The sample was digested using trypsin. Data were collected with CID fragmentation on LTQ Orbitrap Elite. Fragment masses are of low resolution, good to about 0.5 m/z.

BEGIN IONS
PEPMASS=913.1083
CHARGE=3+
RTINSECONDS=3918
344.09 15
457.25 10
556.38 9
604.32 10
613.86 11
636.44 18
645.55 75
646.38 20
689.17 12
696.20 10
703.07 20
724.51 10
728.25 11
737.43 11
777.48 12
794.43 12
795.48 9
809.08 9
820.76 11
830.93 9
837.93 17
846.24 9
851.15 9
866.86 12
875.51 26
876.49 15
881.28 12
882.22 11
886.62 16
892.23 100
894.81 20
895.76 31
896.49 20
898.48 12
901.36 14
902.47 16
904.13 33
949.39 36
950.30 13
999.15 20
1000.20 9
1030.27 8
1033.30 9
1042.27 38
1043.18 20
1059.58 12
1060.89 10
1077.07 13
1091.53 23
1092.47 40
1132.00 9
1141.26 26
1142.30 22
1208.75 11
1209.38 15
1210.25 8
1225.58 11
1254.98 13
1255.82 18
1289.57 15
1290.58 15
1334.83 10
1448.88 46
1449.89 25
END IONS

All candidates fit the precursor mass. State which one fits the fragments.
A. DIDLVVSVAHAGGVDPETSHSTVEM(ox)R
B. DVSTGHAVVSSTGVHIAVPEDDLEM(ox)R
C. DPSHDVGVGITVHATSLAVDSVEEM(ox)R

A fits best.

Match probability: 99%
Peak identities:
  344.09 b(3)
  457.25 b(4)
  556.38 b(5)
  645.55 y(11)^2
  703.07 y(12)^2
  728.25 y(21)^3
  837.93 b(17)^2
  875.51 y(7)
  876.49 y(7) iso1
  949.39 y(18)^2
  1042.27 y(20)^2
  1091.53 y(21)^2
  1141.26 y(22)^2
  1208.75 b(24)^2
  1254.98 y(24)^2
  1289.57 y(11)
  1290.58 y(11) iso1
  1448.88 b(15)
  1449.89 b(15) iso1